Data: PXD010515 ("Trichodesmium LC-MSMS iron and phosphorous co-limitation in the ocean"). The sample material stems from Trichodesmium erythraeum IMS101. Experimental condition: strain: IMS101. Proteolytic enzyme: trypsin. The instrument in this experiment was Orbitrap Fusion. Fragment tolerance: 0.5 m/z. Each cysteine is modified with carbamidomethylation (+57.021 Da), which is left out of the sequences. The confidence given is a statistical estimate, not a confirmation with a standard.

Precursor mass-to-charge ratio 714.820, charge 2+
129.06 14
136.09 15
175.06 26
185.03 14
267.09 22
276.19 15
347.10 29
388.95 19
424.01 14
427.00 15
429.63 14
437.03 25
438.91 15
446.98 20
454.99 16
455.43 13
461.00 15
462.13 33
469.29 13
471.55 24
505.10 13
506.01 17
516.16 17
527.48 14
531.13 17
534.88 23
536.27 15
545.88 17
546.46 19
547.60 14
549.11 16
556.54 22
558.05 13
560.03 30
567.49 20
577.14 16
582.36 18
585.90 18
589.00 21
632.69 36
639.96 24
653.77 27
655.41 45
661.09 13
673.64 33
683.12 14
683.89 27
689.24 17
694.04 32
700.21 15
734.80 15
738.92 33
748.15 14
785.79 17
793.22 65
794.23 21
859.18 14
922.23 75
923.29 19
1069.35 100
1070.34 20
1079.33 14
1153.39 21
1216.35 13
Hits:
  VLM(ox)FESEDDATR	confident, 99%
Mods: oxidation on M3 | Chemical formula: C59H93N15O24S | Explained intensity: 32% | Backbone bonds with an ion: 9 of 11 | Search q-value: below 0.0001 | Protein: DUF3110 domain-containing protein (Tery_0341, Q119L0) | Location: 28-39 | Precursor neutral mass: 1427.625 Da
Peak assignments:
m/z 175.06: y1 +R
m/z 276.19: y2 +T
m/z 347.10: y3 +A
m/z 462.13: y4 +D
m/z 577.14: y5 +D
m/z 793.22: y7 +SE
m/z 922.23: y8 +E
m/z 1069.35: y9 +F
m/z 1216.35: y10 +M(ox)
m/z 1153.39: b10
m/z 185.03: a2
m/z 794.23: y7 iso1
m/z 923.29: y8 iso1
m/z 1070.34: y9 iso1